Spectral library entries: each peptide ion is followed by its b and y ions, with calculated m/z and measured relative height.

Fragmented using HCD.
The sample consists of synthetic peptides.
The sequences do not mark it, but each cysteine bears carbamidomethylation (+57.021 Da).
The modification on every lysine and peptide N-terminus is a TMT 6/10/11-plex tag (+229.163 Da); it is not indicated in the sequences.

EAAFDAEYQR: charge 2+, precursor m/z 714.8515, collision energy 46
175.119	709	y1
303.178	90	y2
359.213	579	b1
430.250	450	b2
466.241	270	y3
501.287	549	b3
595.283	30	y4
648.355	170	b4
666.321	430	y5
763.382	999	b5
781.348	20	y6
834.419	190	b6
928.416	20	y7
963.462	80	b7
999.453	20	y8
1070.490	40	y9

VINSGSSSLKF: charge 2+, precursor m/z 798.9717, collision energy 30
329.239	999	b1
442.323	549	b2
523.344	270	y2
556.366	240	b3
636.428	80	y3
643.398	130	b4
700.419	60	b5
716.432	829	b10(2+)
723.460	90	y4
787.451	80	b6
810.492	90	y5
874.483	60	b7
897.524	50	y6
954.546	140	y7
961.515	70	b8
1041.578	140	y8
1074.599	70	b9
1155.621	260	y9
1268.705	320	y10

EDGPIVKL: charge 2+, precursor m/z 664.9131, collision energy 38
132.102	10	y1
359.213	280	b1
474.240	999	b2
489.360	370	y2
531.261	180	b3
588.428	240	y3
599.366	260	b7(2+)
628.314	50	b4
741.398	280	b5
798.565	100	y5
840.466	230	b6
855.586	480	y6
970.613	110	y7

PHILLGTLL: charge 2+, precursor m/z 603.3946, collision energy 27
245.186	314	y2
345.729	257	b4(2+)
346.234	114	y3
402.271	371	b5(2+)
403.255	57	y4
430.781	428	b6(2+)
464.282	57	b2
481.305	999	b7(2+)
516.339	86	y5
537.847	228	b8(2+)
577.366	143	b3
690.450	228	b4
803.534	200	b5
860.556	86	b6
961.603	171	b7

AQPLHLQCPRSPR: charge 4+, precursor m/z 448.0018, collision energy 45
175.119	210	y1
272.172	80	y2
301.207	559	b1
306.682	30	y5(2+)
359.204	80	y3
386.698	10	y6(2+)
388.734	30	b5(2+)
429.266	999	b2
445.276	10	b6(2+)
450.727	40	y7(2+)
507.269	100	y8(2+)
526.319	60	b3
575.799	60	y9(2+)
612.358	20	y5
632.341	20	y10(2+)
639.403	90	b4
772.388	10	y6
900.447	20	y7
1013.531	10	y8

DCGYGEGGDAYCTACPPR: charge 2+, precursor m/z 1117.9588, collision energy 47
175.119	510	y1
272.172	159	y2
345.197	999	b1
369.224	489	y3
505.228	383	b2
529.255	106	y4
562.249	436	b3
600.292	106	y5
701.340	42	y6
725.313	351	b4
782.334	223	b5
861.371	32	y7
911.377	181	b6
968.398	42	b7
1024.434	21	y8
1025.420	42	b8
1095.471	128	y9
1140.447	308	b9
1211.484	85	b10
1374.547	21	b11

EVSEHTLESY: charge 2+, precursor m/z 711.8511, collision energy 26
182.081	50	y1
269.113	60	y2
359.213	20	b1
398.156	30	y3
406.211	190	b5(2+)
456.735	619	b6(2+)
458.281	30	b2
511.240	20	y4
513.277	270	b7(2+)
545.313	20	b3
577.798	999	b8(2+)
621.314	440	b9(2+)
674.356	210	b4
749.346	30	y6
811.415	190	b5
912.462	120	b6
1025.547	50	b7
1154.589	10	b8

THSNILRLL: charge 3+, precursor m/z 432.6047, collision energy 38
132.102	70	y1
234.642	769	b2(2+)
245.186	90	y2
278.158	370	b3(2+)
331.218	719	b1
335.180	410	b4(2+)
391.722	90	b5(2+)
401.287	509	y3
448.264	10	b6(2+)
468.277	589	b2
483.298	20	y8(2+)
514.371	999	y4
526.314	20	b7(2+)
555.309	90	b3
627.455	410	y5
669.352	100	b4
741.498	280	y6
782.436	20	b5
828.530	200	y7

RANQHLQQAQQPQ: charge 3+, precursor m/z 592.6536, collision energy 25
147.076	60	y1
244.129	849	y2
372.188	20	y3
418.738	10	b5(2+)
475.280	30	b6(2+)
539.309	40	b7(2+)
603.339	60	b8(2+)
638.857	100	b9(2+)
702.887	290	b10(2+)
766.916	999	b11(2+)

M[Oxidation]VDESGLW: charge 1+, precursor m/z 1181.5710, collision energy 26
377.206	180	b1
476.274	150	b2
591.301	390	b3
720.344	320	b4
805.373	20	y7
807.376	280	b5
864.397	320	b6
977.481	999	b7